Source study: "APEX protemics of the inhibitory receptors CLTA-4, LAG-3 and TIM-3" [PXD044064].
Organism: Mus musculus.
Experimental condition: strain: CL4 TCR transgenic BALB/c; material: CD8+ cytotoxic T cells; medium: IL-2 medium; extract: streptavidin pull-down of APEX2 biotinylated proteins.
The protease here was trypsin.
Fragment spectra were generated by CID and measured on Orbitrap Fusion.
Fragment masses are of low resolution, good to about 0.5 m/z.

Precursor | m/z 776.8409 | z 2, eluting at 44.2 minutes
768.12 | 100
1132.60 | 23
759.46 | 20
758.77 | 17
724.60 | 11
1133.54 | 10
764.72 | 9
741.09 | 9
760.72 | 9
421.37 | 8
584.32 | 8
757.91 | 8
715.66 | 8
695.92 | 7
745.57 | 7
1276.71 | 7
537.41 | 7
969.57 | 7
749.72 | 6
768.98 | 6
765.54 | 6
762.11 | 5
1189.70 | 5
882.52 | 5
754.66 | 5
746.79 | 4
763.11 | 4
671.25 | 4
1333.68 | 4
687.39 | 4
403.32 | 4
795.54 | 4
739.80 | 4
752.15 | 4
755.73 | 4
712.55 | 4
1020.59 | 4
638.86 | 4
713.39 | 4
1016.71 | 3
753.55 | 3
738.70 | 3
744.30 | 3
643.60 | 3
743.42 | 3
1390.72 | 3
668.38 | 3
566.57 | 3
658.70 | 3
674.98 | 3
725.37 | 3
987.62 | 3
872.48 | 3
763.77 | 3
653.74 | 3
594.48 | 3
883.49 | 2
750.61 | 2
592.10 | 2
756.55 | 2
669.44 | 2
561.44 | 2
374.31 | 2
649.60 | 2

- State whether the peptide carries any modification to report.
  Yes. What should be reported: a TMT 6/10/11-plex tag on the N-terminus.

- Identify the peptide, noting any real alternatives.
  1) (tmt)-GSYGSGGSSYGSGGGS: 99%

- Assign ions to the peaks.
  y6 421.37
y7 584.32
y11 872.48
b2 374.31
b3 537.41
b4 594.48
b7 795.54
b8 882.52
b9 969.57
b10 1132.60
b11 1189.70
b12 1276.71
b13 1333.68
b14 1390.72
y6-H2O 403.32
prec-H2O(2+) 768.12
b8 M+1 883.49
b10 M+1 1133.54

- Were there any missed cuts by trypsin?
  Zero.

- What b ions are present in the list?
  b2, b3, b4, b7, b8, b9, b10, b11, b12, b13 and b14.

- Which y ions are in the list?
  y6, y7 and y11.

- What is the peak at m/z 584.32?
  m/z 584.32 is assigned as y7, that is, the last 7 residues (YGSGGGS), charge 1+.